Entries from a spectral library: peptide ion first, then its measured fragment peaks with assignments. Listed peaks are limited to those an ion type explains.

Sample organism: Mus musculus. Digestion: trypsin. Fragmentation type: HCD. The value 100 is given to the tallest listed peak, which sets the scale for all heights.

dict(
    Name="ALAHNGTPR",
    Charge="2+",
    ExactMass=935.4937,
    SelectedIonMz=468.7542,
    moz=[86.097, 110.072, 157.134, 175.119, 181.109, 185.129, 209.104, 255.147, 272.173, 341.175, 368.182, 376.691, 430.241, 433.235, 459.755, 544.288, 681.342, 752.375],
    y=[38, 100, 59, 95, 14, 52, 26, 13, 21, 84, 13, 48, 21, 23, 19, 54, 23, 19],
    annotation=["immonium L/I", "immonium H", "a2+", "y1+", "int AH-CO", "b2+", "int AH", "y2-NH3+", "y2+", "y6++", "y7-NH3++", "y7++", "y4+", "y8++", "precursor-H2O++", "y5+", "y6+", "y7+"]
)
ID confidence: 99%

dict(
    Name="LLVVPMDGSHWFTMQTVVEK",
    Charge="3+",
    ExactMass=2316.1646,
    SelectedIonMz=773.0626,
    moz=[159.092, 199.180, 213.159, 227.175, 258.144, 276.157, 326.243, 375.224, 474.288, 575.336, 625.239, 775.378, 832.887, 898.403, 935.484, 938.432, 946.936, 996.470, 1045.997, 1082.553, 1268.627, 1405.672],
    y=[7, 61, 28, 100, 10, 11, 47, 20, 6, 6, 12, 9, 8, 6, 12, 7, 77, 16, 9, 17, 13, 6],
    annotation=["immonium W", "a2+", "int LV", "b2+", "y2-H2O+", "y2+", "b3+", "y3+", "y4+", "y5+", "int PMDGSH", "y13++", "y14++", "y15++", "y8+", "y16-NH3++", "y16++", "y17++", "y18++", "y9+", "y10+", "y11+"]
)
ID confidence: 99%

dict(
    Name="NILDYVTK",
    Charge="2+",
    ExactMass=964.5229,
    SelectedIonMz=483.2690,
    moz=[72.081, 84.081, 86.097, 88.040, 129.102, 130.086, 136.076, 147.113, 200.139, 228.131, 248.160, 347.230, 510.294, 625.318, 738.404],
    y=[16, 44, 52, 10, 13, 8, 27, 12, 100, 12, 23, 7, 7, 8, 16],
    annotation=["immonium V", "immonium K-NH3", "immonium L/I", "immonium D", "y1-H2O+", "y1-NH3+", "immonium Y", "y1+", "a2+", "b2+", "y2+", "y3+", "y4+", "y5+", "y6+"]
)
ID confidence: 99%